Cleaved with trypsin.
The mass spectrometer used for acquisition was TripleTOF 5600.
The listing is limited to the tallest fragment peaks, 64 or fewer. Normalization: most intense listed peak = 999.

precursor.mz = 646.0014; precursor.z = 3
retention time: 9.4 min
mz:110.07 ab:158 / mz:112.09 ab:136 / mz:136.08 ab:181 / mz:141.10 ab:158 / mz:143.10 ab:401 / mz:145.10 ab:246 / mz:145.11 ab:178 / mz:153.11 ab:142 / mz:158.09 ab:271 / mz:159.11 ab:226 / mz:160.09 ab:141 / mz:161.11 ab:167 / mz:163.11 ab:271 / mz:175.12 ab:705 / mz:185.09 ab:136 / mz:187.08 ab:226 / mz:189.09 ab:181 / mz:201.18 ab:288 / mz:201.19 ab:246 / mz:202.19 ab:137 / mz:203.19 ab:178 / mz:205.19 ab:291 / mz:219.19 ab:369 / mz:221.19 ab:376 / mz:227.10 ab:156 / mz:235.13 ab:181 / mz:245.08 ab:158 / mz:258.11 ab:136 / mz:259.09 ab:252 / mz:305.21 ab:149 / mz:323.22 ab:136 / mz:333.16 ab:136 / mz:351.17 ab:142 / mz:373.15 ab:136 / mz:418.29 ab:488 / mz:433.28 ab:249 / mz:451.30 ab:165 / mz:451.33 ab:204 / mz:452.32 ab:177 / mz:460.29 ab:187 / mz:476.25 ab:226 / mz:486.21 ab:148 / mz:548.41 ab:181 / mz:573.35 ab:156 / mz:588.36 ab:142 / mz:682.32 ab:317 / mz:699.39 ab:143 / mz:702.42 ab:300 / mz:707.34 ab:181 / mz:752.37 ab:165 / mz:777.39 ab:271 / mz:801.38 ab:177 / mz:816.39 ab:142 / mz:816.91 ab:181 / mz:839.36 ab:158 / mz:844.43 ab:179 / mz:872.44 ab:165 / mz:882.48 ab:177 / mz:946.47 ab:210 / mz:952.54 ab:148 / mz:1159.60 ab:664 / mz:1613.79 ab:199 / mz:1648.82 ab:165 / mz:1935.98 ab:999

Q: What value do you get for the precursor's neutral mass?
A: Computed: 1934.982 Da. Method: (m/z − 1.00728) × 3.

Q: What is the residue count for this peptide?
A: It contains 14 residues.

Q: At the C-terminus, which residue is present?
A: Arginine (R)

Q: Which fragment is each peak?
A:
m/z 175.12: y(1) +R
m/z 460.29: y(4) +TAL
m/z 702.42: y(6) +EI
m/z 946.47: y(8) +DE
m/z 1159.60: y(10) +GR
m/z 752.37: y(13)^2 +TQD
m/z 433.28: b(1) +[iTRAQ8plex]-Q
m/z 777.39: b(4) +TQD
m/z 682.32: b(9)^2
m/z 1648.82: b(12) +ITA
m/z 158.09: y(1)-17
m/z 816.39: b(12)-17^2
m/z 872.44: b(13)-18^2
m/z 1935.98: precursor
m/z 112.09: Imm-R-17
m/z 305.21: cleaved tag

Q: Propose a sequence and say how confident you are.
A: [iTRAQ8plex]-QTQDGRDEEITALR (prob. 99%)

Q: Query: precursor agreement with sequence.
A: m/z (calc) = 646.0061; error = -7.3 ppm.

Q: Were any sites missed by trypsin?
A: missed=1; after R6.

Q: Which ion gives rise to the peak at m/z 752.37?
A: The signal at m/z 752.37 is annotated y(13)^2: the last 13 residues (TQDGRDEEITALR), charge 2+.